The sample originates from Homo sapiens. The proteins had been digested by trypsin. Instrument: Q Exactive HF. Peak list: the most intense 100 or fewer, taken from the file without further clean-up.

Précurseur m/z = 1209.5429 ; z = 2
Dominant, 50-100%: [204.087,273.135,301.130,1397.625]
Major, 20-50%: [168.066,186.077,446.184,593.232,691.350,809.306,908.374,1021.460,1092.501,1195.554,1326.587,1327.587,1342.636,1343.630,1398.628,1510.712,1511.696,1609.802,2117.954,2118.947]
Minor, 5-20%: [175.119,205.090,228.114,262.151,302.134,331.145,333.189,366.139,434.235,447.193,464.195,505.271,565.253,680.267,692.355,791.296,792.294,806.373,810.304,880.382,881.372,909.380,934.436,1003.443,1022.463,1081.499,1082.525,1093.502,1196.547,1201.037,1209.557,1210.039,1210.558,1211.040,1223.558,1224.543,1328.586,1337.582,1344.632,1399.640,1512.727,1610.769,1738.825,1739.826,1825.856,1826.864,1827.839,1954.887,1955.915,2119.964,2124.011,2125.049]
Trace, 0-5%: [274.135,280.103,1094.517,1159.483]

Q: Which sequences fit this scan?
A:
- HYYESEVLAMNFQDWATASR (high)

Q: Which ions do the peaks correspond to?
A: y(1) 175.12, y(2) 262.15, a(2) 273.14, a(2) iso1 274.14, b(2) 301.13, b(2) iso1 302.13, y(3) 333.19, y(4) 434.24, b(3)-H2O 446.18, b(3) 464.20, y(5) 505.27, b(4) 593.23, b(5) 680.27, y(6) 691.35, y(6) iso1 692.36, b(6)-H2O 791.30, b(6)-H2O iso1 792.29, y(7) 806.37, b(6) 809.31, b(6) iso1 810.30, a(7) 880.38, b(7) 908.37, b(7) iso1 909.38, y(8) 934.44, b(8)-H2O 1003.44, b(8) 1021.46, b(8) iso1 1022.46, y(9) 1081.50, b(9) 1092.50, b(9) iso1 1093.50, y(10) 1195.55, parent-NH3^2 1201.04, b(10) 1223.56, y(11) 1326.59, y(11) iso1 1327.59, y(11) iso2 1328.59, b(11) 1337.58, y(12) 1397.63, y(12) iso1 1398.63, y(12) iso2 1399.64, y(13) 1510.71, y(14) 1609.80, y(15) 1738.83, y(15) iso1 1739.83, y(16) 1825.86, y(16) iso1 1826.86, y(17) 1954.89, y(18) 2117.95, y(18) iso1 2118.95, y(18) iso2 2119.96